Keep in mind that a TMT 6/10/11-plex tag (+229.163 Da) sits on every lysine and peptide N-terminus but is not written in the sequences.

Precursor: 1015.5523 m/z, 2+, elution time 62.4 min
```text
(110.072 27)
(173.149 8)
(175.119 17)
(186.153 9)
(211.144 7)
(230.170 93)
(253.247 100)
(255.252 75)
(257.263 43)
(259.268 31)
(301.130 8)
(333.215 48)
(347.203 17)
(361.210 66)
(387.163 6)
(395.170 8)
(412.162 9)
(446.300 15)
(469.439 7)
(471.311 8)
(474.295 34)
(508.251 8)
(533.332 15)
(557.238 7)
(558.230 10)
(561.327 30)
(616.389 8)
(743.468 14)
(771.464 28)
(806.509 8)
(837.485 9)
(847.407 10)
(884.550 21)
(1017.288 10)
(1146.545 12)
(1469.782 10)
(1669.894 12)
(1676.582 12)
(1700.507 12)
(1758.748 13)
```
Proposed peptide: MLSPLILGEAHYETAR, probability 0.99
PTMs: only the fixed ones | Molecular formula: C88[13C]4H149N22[15N]O26S | Intensity explained: 56% | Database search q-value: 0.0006 | Precursor neutral mass: 2029.090 Da
Ion assignments:
110.072 immonium H
175.119 y1
211.144 internal-PL
230.170 tag ion
301.130 internal-HY
333.215 a1
347.203 y3
361.210 b1
395.170 internal-GEAH
446.300 a2
474.295 b2
533.332 a3
561.327 b3
743.468 a5
771.464 b5
847.407 y7
884.550 b6
1146.545 y10
1469.782 y13
1669.894 y15

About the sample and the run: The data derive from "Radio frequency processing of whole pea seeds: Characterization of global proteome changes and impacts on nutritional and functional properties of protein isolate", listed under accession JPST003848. Origin (species): Lathyrus oleraceus subsp. oleraceus. Recorded for this sample: material: seed protein isolate. Protease used: trypsin. The peptides were measured on Q Exactive.